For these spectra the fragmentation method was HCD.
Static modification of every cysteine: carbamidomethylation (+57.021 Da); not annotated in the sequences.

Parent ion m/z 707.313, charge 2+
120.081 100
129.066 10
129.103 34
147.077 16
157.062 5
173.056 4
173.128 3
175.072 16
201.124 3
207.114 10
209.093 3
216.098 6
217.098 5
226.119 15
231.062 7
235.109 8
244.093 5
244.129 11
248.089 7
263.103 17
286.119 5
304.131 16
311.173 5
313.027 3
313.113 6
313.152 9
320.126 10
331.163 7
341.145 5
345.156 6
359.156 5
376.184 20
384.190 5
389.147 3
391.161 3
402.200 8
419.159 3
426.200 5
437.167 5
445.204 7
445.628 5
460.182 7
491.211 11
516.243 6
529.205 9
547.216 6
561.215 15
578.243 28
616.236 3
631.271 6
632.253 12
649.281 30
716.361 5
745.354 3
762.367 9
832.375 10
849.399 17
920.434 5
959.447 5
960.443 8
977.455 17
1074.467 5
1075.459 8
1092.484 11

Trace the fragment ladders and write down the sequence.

Precursor m/z = 707.313, charge = 2+, neutral mass = 1412.611 Da.

y series, reading in from the C-terminus, initial value water plus a proton (19.018):
y2 248.089: +229.071 = a gap that may be D + N (this step gives no order)
y3 376.184: +128.095 = K
y4 491.211: +115.027 = D
y5 578.243: +87.032 = S
y6 649.281: +71.038 = A
y7 762.367: +113.086 = L/I
y8 849.399: +87.032 = S
y9 920.434: +71.035 = A
y10 977.455: +57.021 = G
y11 1092.484: +115.029 = D
From the last y ion to the whole peptide (MH+): 321.13 = residues not identified by this step

The b ladder begins at 1.007 (a proton) and is read from the N-terminus:
b2 175.072: +174.065 = perhaps S + S
b4 437.167: +262.095 = a gap that may be D + F, or M + M (this step gives no order)

b 175.072 plus y 1092.484 differs from the neutral mass plus two protons by 147.07 = F

These singly charged ions give only part of the sequence: [gap 174.065]FDGASLASDK[gap 229.071]. Leu and Ile weigh the same, so both are written L.

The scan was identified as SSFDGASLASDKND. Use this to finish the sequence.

174.065 = SS (calculated 174.064)
229.071 = ND (calculated 229.070)
Total: 1412.606 Da calculated, 1412.611 Da from the precursor.

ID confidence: confident
Peak labels:
248.089 → y(2)
376.184 → y(3)
491.211 → y(4)
578.243 → y(5)
649.281 → y(6)
762.367 → y(7)
849.399 → y(8)
920.434 → y(9)
977.455 → y(10)
1092.484 → y(11)
175.072 → b(2)
437.167 → b(4)
231.062 → y(2)-NH3
359.156 → y(3)-NH3
561.215 → y(5)-NH3
631.271 → y(6)-H2O
632.253 → y(6)-NH3
832.375 → y(8)-NH3
959.447 → y(10)-H2O
1074.467 → y(11)-H2O
1075.459 → y(11)-NH3
157.062 → b(2)-H2O
304.131 → b(3)-H2O
419.159 → b(4)-H2O
547.216 → b(6)-H2O
147.077 → a(2)
129.066 → int. GA
173.056 → int. DG
173.128 → int. SL-CO
201.124 → int. SL
207.114 → int. SF-CO
216.098 → int. GAS
217.098 → int. SF-H2O
235.109 → int. SF
244.093 → int. DGA
244.129 → int. DK
263.103 → int. FD
313.152 → int. SDK-H2O
320.126 → int. FDG
331.163 → int. SDK
391.161 → int. FDGA
402.200 → int. ASDK
445.204 → int. SDKN
120.081 → imm(F)